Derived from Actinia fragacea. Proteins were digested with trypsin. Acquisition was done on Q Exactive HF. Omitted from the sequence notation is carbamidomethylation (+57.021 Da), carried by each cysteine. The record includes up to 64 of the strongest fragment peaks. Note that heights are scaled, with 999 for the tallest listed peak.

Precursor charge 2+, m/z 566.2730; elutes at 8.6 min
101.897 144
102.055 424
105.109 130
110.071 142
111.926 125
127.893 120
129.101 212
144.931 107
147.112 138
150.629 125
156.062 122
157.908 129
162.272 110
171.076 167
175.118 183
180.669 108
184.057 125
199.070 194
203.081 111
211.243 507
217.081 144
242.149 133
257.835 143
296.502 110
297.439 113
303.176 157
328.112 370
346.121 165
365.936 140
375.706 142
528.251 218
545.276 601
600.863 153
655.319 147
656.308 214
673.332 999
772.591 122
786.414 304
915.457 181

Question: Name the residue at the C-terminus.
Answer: R, arginine.

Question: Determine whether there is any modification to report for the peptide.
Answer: None.

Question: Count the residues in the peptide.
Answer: The peptide is 9 residues long.

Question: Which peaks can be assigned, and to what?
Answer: 102.055 a1, 175.118 y1, 199.070 b2-H2O, 217.081 b2, 242.149 internal-IQ, 303.176 y2, 328.112 b3-H2O, 346.121 b3, 528.251 y4-NH3, 545.276 y4, 656.308 y5-NH3, 673.332 y5, 786.414 y6, 915.457 y7

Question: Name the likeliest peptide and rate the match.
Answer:
  ESEIQNQQR (0.99)